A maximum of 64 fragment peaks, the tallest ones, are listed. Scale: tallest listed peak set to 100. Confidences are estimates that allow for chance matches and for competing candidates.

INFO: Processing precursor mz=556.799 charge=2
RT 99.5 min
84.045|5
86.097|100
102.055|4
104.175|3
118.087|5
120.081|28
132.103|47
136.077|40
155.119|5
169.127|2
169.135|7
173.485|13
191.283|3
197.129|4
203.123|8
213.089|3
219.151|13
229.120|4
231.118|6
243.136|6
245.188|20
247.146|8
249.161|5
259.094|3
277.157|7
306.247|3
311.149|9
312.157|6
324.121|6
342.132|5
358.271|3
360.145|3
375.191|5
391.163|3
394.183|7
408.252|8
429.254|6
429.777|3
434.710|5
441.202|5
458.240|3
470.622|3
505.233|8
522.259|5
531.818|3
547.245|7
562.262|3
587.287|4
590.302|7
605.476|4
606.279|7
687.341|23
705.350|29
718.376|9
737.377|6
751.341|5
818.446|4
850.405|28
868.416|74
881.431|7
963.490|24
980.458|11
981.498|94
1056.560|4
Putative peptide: FVEETVYLL (confidence 99%)
Theoretical neutral mass: 1111.5801 Da
Explained intensity: 74%
Backbone bonds with an ion: 6 of 8
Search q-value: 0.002
Source protein: Vacuolar protein sorting-associated protein 41 homolog (VPS41, P49754)
Position in protein: 652-660
Protein's organism: Homo sapiens
Fragment matches: 132.103 [y1]; 245.188 [y2]; 408.252 [y3]; 247.146 [b2]; 505.233 [b4]; 606.279 [b5]; 705.350 [b6]; 868.416 [b7]; 981.498 [b8]; 687.341 [b6-18]; 850.405 [b7-18]; 963.490 [b8-18]; 219.151 [a2]; 229.120 [internal VE]; 249.161 [internal YL-28]; 259.094 [internal EE]; 277.157 [internal YL]; 342.132 [internal EET-18]; 360.145 [internal EET]; 84.045 [imm(E-18)]; 86.097 [imm(L/I)]; 102.055 [imm(E)]; 120.081 [imm(F)]; 136.077 [imm(Y)]

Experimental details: Organism: Homo sapiens. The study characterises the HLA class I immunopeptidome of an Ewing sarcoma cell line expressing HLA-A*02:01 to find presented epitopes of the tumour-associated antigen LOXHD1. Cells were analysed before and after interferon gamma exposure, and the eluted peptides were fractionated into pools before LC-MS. Conditions of this sample: run type: fraction series; strain: SK-N-MC expressing HLA-A*02:01; material: cells; health: Ewing sarcoma; treatment: untreated; extract: HLA class I peptides (bb7.2 immunoprecipitation); fraction: 4. No protease was added before measurement. Note that the instrument was Orbitrap Fusion.